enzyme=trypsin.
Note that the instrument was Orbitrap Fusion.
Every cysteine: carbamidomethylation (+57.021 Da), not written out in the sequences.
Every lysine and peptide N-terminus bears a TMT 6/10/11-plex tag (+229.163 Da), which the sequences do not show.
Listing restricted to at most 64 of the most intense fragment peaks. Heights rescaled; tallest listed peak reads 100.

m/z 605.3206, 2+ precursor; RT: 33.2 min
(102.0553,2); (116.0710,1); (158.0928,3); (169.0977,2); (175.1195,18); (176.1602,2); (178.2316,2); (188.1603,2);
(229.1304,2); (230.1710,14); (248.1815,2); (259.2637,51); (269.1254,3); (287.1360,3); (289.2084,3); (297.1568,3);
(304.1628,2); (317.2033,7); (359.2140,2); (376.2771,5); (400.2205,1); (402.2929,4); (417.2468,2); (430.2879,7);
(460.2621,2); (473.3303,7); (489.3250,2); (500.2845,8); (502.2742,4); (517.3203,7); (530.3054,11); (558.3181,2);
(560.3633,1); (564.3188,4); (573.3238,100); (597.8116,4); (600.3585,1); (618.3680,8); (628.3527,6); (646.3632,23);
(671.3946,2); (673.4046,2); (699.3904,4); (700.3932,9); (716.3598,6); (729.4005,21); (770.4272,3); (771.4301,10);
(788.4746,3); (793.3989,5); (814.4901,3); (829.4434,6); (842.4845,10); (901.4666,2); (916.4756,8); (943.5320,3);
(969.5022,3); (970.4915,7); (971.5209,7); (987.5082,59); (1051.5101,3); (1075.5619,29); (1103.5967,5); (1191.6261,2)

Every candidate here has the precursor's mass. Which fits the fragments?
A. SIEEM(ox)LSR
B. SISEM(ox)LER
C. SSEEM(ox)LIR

Option B. Totals of matched b and y ions: 3 for A, 8 for B and 2 for C.

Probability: 0.99
Labelled peaks:
mz,ion
175.1195,y1
304.1628,y2
417.2468,y3
317.2033,b1
430.2879,b2
517.3203,b3
646.3632,b4
793.3989,b5
158.0928,y1-17
287.1360,y2-17
400.2205,y3-17
500.2845,y4-64
716.3598,y6-64
829.4434,y7-64
628.3527,b4-18
729.4005,b5-64
842.4845,b6-64
289.2084,a1
402.2929,a2
489.3250,a3
618.3680,a4
573.3238,parent-64^2+
102.0553,immonium E
230.1710,tag ion